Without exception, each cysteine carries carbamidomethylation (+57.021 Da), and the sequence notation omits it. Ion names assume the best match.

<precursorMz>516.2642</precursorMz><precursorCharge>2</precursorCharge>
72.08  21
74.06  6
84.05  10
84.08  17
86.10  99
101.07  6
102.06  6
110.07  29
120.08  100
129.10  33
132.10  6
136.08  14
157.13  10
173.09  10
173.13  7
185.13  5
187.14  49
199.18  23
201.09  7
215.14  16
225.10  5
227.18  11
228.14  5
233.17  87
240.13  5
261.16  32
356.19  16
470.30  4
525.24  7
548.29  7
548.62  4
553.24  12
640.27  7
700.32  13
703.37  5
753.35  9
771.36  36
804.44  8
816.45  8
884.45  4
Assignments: 84.05 is imm E-H2O, 86.10 is imm L/I, 101.07 is imm Q, 102.06 is imm E, 110.07 is imm H, 120.08 is imm F, 132.10 is y1, 157.13 is int(LA-CO), 185.13 is int(LA), 225.10 is int(HS), 233.17 is a2, 261.16 is b2, 356.19 is y3, 700.32 is y6, 753.35 is y7-H2O, 771.36 is y7, 884.45 is y8
Top hit: FLASEQHSL
Reliability: 99%
Modifications: none; Mass error: +5.3 ppm; Backbone bonds with an ion: 5 of 8; Species: Homo sapiens

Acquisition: Organism: Homo sapiens. Fragmentation: HCD.